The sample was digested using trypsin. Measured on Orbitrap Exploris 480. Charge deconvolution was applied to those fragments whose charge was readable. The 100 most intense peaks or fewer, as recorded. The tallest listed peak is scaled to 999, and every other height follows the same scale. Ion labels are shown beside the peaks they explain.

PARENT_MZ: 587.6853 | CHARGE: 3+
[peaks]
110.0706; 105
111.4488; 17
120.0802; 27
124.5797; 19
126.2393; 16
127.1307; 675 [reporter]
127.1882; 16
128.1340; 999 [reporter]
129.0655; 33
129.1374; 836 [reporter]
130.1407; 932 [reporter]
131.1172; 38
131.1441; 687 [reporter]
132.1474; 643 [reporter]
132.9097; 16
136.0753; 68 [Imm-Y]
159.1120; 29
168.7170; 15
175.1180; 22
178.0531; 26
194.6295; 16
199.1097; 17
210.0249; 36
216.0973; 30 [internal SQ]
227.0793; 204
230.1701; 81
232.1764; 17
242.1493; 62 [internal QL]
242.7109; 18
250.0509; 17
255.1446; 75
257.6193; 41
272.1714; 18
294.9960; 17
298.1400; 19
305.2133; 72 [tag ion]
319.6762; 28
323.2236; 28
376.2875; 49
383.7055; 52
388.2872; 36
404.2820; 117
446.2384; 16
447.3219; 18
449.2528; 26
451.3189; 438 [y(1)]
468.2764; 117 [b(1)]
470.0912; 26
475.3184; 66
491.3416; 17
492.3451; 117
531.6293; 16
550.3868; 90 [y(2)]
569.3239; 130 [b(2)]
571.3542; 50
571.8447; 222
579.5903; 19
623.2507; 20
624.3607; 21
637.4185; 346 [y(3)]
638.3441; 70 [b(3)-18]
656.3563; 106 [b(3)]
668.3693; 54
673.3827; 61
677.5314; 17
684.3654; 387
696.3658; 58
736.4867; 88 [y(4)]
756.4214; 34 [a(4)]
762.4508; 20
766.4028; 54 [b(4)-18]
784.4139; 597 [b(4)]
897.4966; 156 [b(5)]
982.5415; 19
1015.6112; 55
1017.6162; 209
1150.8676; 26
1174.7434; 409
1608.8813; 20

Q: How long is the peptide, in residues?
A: It has 10 residues.

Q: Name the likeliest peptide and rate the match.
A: [TMTpro]-YTSQLQVSVK[TMTpro] - 0.99

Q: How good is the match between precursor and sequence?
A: With a calculated m/z of 587.6849, the error comes to +0.6 ppm.